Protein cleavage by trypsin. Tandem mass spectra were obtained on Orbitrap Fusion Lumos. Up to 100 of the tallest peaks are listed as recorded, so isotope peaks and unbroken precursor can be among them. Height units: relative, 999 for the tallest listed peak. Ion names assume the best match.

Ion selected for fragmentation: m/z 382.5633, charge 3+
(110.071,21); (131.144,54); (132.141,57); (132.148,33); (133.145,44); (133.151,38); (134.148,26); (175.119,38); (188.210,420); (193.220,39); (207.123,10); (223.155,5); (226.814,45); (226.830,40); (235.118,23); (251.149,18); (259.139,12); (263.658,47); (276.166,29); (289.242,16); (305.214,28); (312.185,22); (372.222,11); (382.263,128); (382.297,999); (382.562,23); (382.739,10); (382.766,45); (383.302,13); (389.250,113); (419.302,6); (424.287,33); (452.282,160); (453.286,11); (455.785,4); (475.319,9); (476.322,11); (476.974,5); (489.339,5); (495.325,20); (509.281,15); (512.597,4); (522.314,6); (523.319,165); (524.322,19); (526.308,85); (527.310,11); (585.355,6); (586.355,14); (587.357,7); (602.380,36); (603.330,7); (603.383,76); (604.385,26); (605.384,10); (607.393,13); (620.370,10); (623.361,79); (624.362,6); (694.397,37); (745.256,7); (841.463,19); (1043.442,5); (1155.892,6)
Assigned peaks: {"175.119": "y1", "276.166": "y2", "389.250": "y3", "526.308": "y4", "263.658": "y4^2", "623.361": "y5", "312.185": "y5^2", "694.397": "y6", "452.282": "b1", "523.319": "b2", "620.370": "b3", "259.139": "y2-NH3", "372.222": "y3-NH3", "509.281": "y4-NH3", "424.287": "a1", "495.325": "a2", "382.562": "precursor^3", "207.123": "int(PH-CO)", "223.155": "int(HL-CO)", "235.118": "int(PH)", "251.149": "int(HL)", "110.071": "immonium H", "305.214": "intact tag", "131.144": "reporter ion", "132.141": "reporter ion", "132.148": "reporter ion", "133.145": "reporter ion", "133.151": "reporter ion", "134.148": "reporter ion", "453.286": "b1 iso1", "524.322": "b2 iso1", "527.310": "y4 iso1", "624.362": "y5 iso1"}
Peptide call: [TMTpro]-FAPHLTR
Match probability: 0.95
Could also be: none found
Mods: a TMTpro tag on the N-terminus; Formula: C47[13C]7H85N13[15N]2O12; Theoretical neutral mass: 1144.6678 Da; Intensity explained: 39%; Bond coverage: 6 of 6; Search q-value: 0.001; Order taken from the database: none